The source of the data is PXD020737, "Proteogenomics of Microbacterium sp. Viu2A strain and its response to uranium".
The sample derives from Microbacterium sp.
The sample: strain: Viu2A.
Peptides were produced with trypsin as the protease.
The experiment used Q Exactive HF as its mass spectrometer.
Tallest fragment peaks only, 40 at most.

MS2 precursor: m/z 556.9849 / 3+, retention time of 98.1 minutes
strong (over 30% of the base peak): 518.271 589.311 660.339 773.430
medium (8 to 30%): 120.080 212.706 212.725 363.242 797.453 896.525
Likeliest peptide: TGNNLAIIVLAAGQGTR
Assignment confidence: highly likely
Other candidates: -
Elemental formula: C71H125N23O23
Monoisotopic mass: 1667.9319 Da
Precursor mass error: +0.6 ppm
From protein: Bifunctional protein GlmU (glmU, A0AAD3ZY69)
Position in protein: 2-18
Order not shown by the fragments: T1-I8, G13-R17
Peak assignments: [(660.34, "y7"), (518.27, "y5"), (589.31, "y6"), (773.43, "y8"), (797.45, "b8"), (896.53, "b9")]